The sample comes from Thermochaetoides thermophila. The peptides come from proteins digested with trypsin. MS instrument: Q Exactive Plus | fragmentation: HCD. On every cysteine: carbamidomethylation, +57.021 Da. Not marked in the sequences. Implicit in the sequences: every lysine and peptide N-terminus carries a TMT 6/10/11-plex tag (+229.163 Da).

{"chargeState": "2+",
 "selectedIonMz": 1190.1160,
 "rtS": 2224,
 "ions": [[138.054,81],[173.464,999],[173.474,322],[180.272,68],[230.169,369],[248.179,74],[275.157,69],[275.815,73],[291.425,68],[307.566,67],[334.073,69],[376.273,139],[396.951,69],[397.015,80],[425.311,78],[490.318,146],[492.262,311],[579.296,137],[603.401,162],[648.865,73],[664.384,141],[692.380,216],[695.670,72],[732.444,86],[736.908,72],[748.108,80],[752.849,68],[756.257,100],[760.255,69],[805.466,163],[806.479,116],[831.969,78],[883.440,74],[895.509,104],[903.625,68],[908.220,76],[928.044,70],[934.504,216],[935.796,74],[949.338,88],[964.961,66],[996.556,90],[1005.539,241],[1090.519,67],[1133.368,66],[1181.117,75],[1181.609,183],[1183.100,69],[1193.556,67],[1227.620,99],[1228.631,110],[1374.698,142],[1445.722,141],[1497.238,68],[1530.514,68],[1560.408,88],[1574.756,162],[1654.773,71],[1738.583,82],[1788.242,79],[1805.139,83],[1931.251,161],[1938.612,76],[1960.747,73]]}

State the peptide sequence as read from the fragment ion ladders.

The precursor m/z of 1190.1160 at charge 2+ translates to a neutral mass of 2378.217 Da.

Starting from water plus a proton (19.018), the y series reads from the C-terminus:
y1 376.273: +357.255 = K(+229.16)
y2 490.318: +114.045 = N
y3 603.401: +113.083 = L/I
y4 732.444: +129.043 = E
y5 895.509: +163.065 = Y
y6 996.556: +101.047 = T
y8 1227.620: +231.064 = possibly A + C(+57.02) (order not shown)
y9 1374.698: +147.078 = F
y10 1445.722: +71.024 = A
y11 1574.756: +129.034 = E
From the last y ion up to MH+: 804.47 = an open gap

The b-ion series, read from the N-terminus, with a start of 1.007 (one proton):
b2 492.262: +491.255 = possibly D + F, or M + M, after taking off the terminal +229.16 (order not shown)
b3 579.296: +87.034 = S
b4 692.380: +113.084 = L/I
b5 805.466: +113.086 = L/I
b6 934.504: +129.038 = E
b7 1005.539: +71.035 = A

Together the steps give [491.255]SLLEAF[231.064]TYELNK, with each open stretch written as its mass. L stands for leucine or isoleucine, which have the same mass.

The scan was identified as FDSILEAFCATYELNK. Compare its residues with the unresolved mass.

491.255 Da is (tmt)-FD, whose residues add up to 491.258.
231.064 Da is C(cam)A, whose residues add up to 231.068.
Calculated mass 2378.223 Da; observed 2378.217 Da.

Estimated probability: 0.99
Fragment ions: 230.169 [whole tag] | 492.262 [b2] | 1005.539 [b7] | 692.380 [b4] | 934.504 [b6] | 1181.609 [precursor-NH3++] | 805.466 [b5] | 603.401 [y3] | 1574.756 [y11] | 490.318 [y2] | 1374.698 [y9] | 664.384 [a4] | 1445.722 [y10] | 376.273 [y1] | 579.296 [b3] | 1228.631 [y8 13C] | 895.509 [y5] | 1227.620 [y8] | 996.556 [y6] | 732.444 [y4] | 1181.117 [precursor-H2O++]